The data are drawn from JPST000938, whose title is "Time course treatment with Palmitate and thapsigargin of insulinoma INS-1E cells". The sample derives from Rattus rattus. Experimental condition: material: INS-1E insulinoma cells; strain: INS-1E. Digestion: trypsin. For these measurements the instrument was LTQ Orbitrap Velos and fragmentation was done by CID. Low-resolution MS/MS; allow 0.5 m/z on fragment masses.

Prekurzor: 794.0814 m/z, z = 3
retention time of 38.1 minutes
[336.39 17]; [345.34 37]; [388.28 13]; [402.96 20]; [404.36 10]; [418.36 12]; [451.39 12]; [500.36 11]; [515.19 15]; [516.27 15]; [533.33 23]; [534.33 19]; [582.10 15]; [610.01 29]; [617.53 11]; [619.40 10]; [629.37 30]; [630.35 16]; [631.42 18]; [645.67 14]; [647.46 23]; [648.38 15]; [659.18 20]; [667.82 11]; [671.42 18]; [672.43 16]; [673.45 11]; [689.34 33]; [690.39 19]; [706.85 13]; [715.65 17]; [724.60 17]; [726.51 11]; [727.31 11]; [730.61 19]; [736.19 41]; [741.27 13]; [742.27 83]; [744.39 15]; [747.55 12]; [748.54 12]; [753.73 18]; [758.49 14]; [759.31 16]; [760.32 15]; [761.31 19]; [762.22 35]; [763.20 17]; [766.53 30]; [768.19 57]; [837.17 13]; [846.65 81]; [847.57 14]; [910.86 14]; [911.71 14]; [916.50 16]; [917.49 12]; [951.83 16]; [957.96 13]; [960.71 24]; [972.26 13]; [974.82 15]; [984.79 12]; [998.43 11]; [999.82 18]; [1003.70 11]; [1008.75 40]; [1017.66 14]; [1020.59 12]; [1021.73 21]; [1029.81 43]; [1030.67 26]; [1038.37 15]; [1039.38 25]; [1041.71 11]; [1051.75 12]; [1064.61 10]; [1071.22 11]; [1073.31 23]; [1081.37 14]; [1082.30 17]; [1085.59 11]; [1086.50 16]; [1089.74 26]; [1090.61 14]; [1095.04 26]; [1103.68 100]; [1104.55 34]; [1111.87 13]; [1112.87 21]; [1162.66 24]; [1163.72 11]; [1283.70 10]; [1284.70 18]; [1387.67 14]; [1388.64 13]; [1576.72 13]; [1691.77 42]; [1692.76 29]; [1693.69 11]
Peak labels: y5 689.34, y5^2+ 345.34, y10^2+ 610.01, b3 647.46, b7 1162.66, b7^2+ 582.10, b8^2+ 617.53, b9^2+ 667.82, b10^2+ 724.60, b11 1576.72, b12 1691.77, b12^2+ 846.65, b16^2+ 1103.68, b16^3+ 736.19, b3-18 629.37, b4-18 758.49, a3 619.40, y5 isotope 690.39, b7 isotope 1163.72, b12 isotope 1692.76
ID: [+304.2054]-TQLERTEATLEDEQTRR, probability 0.99
Modifications: an iTRAQ 8-plex tag on the N-terminus
Elemental formula: C90[13C]7H166N31[15N]O37
Theoretical neutral mass: 2379.2297 Da
Error: -3.1 ppm
Share of listed intensity explained: 29%
Bonds covered: 8 of 16
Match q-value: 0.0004
From protein: Ribosome-binding protein 1 (Rrbp1, F1M853)
Location: 1335-1351
Measured neutral mass: 2379.222 Da
Residues whose order the peaks leave open: T1-L3, E4-E7, E13-R16